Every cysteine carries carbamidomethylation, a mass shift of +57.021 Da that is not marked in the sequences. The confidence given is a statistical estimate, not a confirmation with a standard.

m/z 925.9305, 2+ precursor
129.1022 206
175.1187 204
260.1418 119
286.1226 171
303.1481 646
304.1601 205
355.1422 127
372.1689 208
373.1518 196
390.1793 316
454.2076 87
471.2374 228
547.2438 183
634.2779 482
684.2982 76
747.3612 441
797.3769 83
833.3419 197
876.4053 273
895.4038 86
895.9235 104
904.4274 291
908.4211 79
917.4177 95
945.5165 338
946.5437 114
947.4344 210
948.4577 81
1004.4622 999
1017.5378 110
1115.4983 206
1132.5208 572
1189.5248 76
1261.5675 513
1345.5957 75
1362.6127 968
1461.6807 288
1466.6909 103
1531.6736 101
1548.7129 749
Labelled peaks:
mz,ion
175.1187,y1
286.1226,b2-NH3
303.1481,b2
304.1601,y2
372.1689,b3-H2O
373.1518,b3-NH3
390.1793,b3
471.2374,b4-H2O
547.2438,y4
634.2779,y5
747.3612,y6
876.4053,y7
917.4177,prec-NH3 2+
947.4344,y8
1004.4622,y9
1115.4983,y10-NH3
1132.5208,y10
1261.5675,y11
1345.5957,y12-NH3
1362.6127,y12
1461.6807,y13
1531.6736,y14-NH3
1548.7129,y14
Matches: {"[+43.0058]-MKSVTEQGAELSNEER": "confident"}
Mods: carbamylation on the N-terminus | Intensity explained: 79% | Bond coverage: 13 of 15 | Species: Homo sapiens

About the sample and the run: Source species: Homo sapiens. These are HCD spectra.